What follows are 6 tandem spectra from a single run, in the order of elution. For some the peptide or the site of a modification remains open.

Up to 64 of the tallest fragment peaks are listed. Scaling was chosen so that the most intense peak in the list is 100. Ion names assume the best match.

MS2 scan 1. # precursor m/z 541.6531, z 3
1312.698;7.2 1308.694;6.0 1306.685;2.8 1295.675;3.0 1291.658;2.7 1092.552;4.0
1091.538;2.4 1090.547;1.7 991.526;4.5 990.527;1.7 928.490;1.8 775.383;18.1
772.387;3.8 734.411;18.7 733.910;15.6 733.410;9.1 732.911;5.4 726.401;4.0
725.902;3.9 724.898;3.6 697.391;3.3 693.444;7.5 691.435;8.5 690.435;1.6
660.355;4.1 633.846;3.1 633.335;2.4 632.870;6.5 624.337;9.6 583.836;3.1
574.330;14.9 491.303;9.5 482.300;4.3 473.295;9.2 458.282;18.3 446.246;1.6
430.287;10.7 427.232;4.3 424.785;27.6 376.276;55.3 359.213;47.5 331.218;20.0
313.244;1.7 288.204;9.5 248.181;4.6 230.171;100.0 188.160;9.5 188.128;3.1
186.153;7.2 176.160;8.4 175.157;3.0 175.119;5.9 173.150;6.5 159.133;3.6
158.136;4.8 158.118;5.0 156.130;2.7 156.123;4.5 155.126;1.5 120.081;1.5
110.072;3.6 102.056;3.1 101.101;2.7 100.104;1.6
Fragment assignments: 230.171 -> intact tag | 376.276 -> y(1) | 359.213 -> b(1) | 424.785 -> y(3)^2+ | 331.218 -> a(1) | 458.282 -> b(2) | 775.383 -> b(4) | 574.330 -> y(5)-H2O^2+ | 430.287 -> a(2) | 624.337 -> b(6)^2+ | 491.303 -> y(2) | 473.295 -> y(2)-H2O | 632.870 -> y(6)^2+ | 482.300 -> y(4)^2+ | 660.355 -> b(3) | 102.056 -> imm(E)
Match: [+229.1629]-EVW[+15.9949]DK[+229.1629]DK[+229.1629]
Posterior probability: 0.90
Competing matches: none found

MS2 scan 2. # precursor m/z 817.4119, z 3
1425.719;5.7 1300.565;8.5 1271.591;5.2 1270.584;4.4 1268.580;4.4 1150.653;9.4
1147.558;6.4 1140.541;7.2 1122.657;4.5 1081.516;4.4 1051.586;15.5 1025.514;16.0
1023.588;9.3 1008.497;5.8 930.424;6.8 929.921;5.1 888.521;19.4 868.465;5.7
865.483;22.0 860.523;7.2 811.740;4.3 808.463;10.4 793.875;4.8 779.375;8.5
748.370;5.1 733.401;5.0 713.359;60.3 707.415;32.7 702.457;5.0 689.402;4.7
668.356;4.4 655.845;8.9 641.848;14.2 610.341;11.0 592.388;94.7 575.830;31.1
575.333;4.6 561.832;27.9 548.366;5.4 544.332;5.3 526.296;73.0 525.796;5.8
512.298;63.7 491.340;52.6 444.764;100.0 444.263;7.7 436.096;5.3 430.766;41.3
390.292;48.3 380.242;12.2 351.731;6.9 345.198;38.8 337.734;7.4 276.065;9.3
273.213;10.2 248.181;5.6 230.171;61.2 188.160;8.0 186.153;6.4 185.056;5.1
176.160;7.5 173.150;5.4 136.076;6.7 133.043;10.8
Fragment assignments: no assignments
Match: not identified

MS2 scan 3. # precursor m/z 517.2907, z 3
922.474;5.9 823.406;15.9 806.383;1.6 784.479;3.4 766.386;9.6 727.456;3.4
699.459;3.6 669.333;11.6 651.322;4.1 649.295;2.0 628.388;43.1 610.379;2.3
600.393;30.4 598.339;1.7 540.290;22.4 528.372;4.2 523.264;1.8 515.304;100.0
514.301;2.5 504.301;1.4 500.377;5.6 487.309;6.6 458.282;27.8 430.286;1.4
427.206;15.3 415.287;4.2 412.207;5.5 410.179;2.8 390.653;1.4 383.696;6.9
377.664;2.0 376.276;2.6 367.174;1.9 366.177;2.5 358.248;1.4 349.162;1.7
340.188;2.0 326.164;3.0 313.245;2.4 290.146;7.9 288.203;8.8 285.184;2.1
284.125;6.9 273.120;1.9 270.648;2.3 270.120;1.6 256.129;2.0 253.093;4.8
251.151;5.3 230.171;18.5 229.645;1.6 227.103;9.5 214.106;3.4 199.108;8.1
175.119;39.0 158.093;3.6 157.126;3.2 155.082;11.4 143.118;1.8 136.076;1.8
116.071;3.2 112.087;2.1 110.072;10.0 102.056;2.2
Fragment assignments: 515.304 -> b(2) | 628.388 -> b(3) | 175.119 -> y(1) | 600.393 -> a(3) | 458.282 -> b(1) | 540.290 -> y(4) | 230.171 -> intact tag | 823.406 -> y(7) | 427.206 -> y(3) | 669.333 -> y(5) | 155.082 -> int GP | 110.072 -> imm(H) | 766.386 -> y(6) | 227.103 -> int PE | 199.108 -> int PE-CO | 290.146 -> y(2) | 383.696 -> y(6)^2+ | 284.125 -> int GPE | 487.309 -> a(2) | 922.474 -> y(8) | 412.207 -> y(7)^2+ | 251.151 -> int LH | 253.093 -> int HD | 651.322 -> y(5)-H2O | 699.459 -> a(4) | 158.093 -> y(1)-NH3 | 784.479 -> b(5) | 727.456 -> b(4) | 214.106 -> y(3)^2+ | 326.164 -> y(5)-H2O^2+ | 410.179 -> y(3)-NH3 | 366.177 -> int LHD | 270.648 -> y(4)^2+ | 610.379 -> b(3)-H2O | 102.056 -> imm(E) | 112.087 -> imm(R-NH3) | 340.188 -> int PEL | 273.120 -> y(2)-NH3 | 523.264 -> y(4)-NH3 | 229.645 -> b(1)^2+ | 806.383 -> y(7)-NH3 | 430.286 -> a(1)
Match: [+229.1629]-K[+100.0160]GLVGPELHDR
Posterior probability: 0.90
Competing matches: none found

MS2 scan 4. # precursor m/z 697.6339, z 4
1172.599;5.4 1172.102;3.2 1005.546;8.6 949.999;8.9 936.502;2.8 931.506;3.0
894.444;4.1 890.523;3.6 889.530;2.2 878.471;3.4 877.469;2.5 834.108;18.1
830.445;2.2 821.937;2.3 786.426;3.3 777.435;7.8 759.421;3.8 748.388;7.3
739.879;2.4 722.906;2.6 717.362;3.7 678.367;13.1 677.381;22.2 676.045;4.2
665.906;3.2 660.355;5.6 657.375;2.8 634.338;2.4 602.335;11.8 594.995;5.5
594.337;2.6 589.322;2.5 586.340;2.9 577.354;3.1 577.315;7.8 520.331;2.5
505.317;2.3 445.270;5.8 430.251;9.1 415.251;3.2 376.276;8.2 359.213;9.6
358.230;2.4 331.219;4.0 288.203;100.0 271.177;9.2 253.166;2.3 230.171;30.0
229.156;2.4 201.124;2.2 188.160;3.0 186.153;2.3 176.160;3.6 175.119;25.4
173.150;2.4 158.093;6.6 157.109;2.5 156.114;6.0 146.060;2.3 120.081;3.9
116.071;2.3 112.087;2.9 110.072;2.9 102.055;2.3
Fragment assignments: 288.203 -> y(2) | 230.171 -> intact tag | 175.119 -> y(1) | 834.108 -> b(18)^3+ | 678.367 -> b(4) | 602.335 -> int K[+229.1629]ED | 359.213 -> b(1) | 271.177 -> y(2)-NH3 | 430.251 -> b(2) | 949.999 -> b(15)^2+ | 1005.546 -> b(7) | 577.315 -> b(3) | 777.435 -> b(5) | 158.093 -> y(1)-NH3 | 445.270 -> y(5)^2+ | 660.355 -> b(4)-H2O | 594.995 -> y(13)^3+ | 331.219 -> a(1) | 120.081 -> imm(F) | 759.421 -> b(5)-H2O | 890.523 -> b(6) | 112.087 -> imm(R-NH3) | 157.109 -> y(1)-H2O | 102.055 -> imm(E) | 889.530 -> y(5) | 201.124 -> int TV
Match: [+229.1629]-EAFTVIDQNRDGIID[-18.0106]K[+229.1629]EDLR
Posterior probability: 0.40
Competing matches: [+229.1629]-EAFTVIDQNRD[-18.0106]GIIDK[+229.1629]EDLR, 0.40; another sequence or form, 0.20
Too few site-determining ions to place the modification firmly.

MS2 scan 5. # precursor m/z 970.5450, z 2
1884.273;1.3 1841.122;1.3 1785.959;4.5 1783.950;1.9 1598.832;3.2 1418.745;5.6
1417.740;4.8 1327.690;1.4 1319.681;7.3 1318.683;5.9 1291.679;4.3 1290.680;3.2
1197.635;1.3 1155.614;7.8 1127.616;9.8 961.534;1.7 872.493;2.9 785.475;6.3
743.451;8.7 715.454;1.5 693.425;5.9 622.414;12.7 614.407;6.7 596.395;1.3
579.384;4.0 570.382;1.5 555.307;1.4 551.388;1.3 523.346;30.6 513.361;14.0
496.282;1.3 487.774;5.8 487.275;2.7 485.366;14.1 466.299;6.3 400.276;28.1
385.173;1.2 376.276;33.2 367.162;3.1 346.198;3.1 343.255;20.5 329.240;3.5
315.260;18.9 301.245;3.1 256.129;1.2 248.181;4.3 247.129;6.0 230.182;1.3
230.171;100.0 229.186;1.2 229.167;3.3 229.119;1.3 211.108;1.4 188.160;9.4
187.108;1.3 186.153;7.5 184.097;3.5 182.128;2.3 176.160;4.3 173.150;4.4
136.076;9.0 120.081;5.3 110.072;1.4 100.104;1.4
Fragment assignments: 230.171 -> intact tag | 376.276 -> y(1) | 523.346 -> y(2) | 400.276 -> b(2) | 343.255 -> b(1) | 315.260 -> a(1) | 485.366 -> a(3) | 513.361 -> b(3) | 622.414 -> y(3) | 1127.616 -> a(9) | 136.076 -> imm(Y) | 743.451 -> b(5) | 1155.614 -> b(9) | 1319.681 -> b(10) 13C | 614.407 -> b(4) | 785.475 -> y(4) | 1318.683 -> b(10) | 1418.745 -> b(11) 13C | 120.081 -> imm(F) | 1417.740 -> b(11) | 1291.679 -> a(10) 13C | 1290.680 -> a(10) | 872.493 -> b(6) | 961.534 -> precursor-H2O^2+ | 715.454 -> a(5) | 1197.635 -> y(8) | 596.395 -> b(4)-H2O | 187.108 -> int SV
Match: [+229.1629]-LGLTEED[-18.0106]SVYVFK[+229.1629]
Posterior probability: 0.70
Competing matches: [+229.1629]-LGLTEEDS[-18.0106]VYVFK[+229.1629], 0.20
Too few site-determining ions to place the modification firmly.

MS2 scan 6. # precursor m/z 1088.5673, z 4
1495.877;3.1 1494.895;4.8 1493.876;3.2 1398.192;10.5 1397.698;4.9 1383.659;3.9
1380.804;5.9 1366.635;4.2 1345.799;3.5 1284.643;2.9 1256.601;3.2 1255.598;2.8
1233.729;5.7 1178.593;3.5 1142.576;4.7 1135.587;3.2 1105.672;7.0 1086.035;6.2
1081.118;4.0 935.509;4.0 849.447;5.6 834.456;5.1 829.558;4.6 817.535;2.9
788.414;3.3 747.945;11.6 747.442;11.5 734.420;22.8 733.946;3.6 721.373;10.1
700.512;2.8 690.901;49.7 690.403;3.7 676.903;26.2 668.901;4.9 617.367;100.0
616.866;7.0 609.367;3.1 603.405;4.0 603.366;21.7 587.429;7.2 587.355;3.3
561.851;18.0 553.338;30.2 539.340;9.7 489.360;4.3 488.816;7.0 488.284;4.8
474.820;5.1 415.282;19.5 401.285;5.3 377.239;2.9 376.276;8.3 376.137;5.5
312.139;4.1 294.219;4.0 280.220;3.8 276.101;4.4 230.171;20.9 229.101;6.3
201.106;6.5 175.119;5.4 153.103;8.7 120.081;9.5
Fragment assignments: 617.367 -> b(6)^2+ | 690.901 -> b(7)^2+ | 553.338 -> b(5)^2+ | 734.420 -> y(6) | 230.171 -> intact tag | 415.282 -> b(3)^2+ | 747.945 -> b(8)^2+ 13C | 747.442 -> b(8)^2+ | 120.081 -> imm(F) | 587.429 -> b(1) | 1105.672 -> b(5) | 488.816 -> b(4)^2+ | 1086.035 -> y(17)^2+ | 1380.804 -> b(7) | 1233.729 -> b(6) | 849.447 -> y(7) | 376.137 -> int PM[+15.9949]M | 175.119 -> y(1) | 488.284 -> y(4) | 1142.576 -> y(18)^2+ | 829.558 -> b(3) | 1366.635 -> y(12)-NH3 | 294.219 -> b(1)^2+ | 1383.659 -> y(12) | 587.355 -> y(5) | 1493.876 -> b(8) | 1256.601 -> y(11) 13C | 700.512 -> b(2) | 1255.598 -> y(11)
Match: [+229.1629]-K[+229.1629]IEFEQFLPM[+15.9949]MQAISNNK[+229.1629]DQGGYEDFVE[+14.0157]GLR
Posterior probability: 0.50
Competing matches: [+229.1629]-K[+229.1629]IEFEQFLPMM[+15.9949]QAISNNK[+229.1629]DQGGYEDFVE[+14.0157]GLR, 0.35; another sequence or form, 0.15
Too few site-determining ions to place the modification firmly.

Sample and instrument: The specimen is from Mus musculus. Experimental condition: strain: C57BL/6 background; material: tibialis anterior muscle; health: mixed: healthy and Duchenne muscular dystrophy models; time: 80 weeks of age; multiplexed genotypes: wild type, mdx, mdx52 (3 mice each); fraction: IEF fraction 53. The peptides come from proteins digested with trypsin. The peptide ions were fragmented by HCD; the mass spectrometer was Q Exactive.